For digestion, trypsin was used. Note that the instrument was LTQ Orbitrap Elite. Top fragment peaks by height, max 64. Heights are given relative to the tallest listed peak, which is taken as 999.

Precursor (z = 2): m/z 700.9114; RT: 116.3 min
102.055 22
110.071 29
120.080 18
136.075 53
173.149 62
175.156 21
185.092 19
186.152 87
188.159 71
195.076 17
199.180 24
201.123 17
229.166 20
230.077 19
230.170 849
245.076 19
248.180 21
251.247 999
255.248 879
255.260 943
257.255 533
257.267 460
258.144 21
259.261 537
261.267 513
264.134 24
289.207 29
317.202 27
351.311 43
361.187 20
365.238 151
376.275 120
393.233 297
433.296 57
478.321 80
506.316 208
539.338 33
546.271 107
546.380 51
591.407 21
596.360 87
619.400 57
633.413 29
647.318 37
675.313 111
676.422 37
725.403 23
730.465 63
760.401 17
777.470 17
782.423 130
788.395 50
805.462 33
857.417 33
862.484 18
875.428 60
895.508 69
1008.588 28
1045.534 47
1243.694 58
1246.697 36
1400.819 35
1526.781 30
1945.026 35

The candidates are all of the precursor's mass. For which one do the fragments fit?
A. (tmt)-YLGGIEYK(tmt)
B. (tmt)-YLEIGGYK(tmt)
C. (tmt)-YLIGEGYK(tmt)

C
A count of matched b and y ions gives 7 for A, 9 for B and 13 for C.

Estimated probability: 0.99
Annotated peaks: 102.06: E immonium | 136.08: Y immonium | 230.17: tag ion | 365.24: a1 | 376.28: y1 | 393.23: b1 | 478.32: a2 | 506.32: b2 | 539.34: y2 | 591.41: a3 | 596.36: y3 | 619.40: b3 | 676.42: b4 | 725.40: y4 | 777.47: a5 | 782.42: y5 | 805.46: b5 | 862.48: b6 | 895.51: y6 | 1008.59: y7 | 1400.82: prec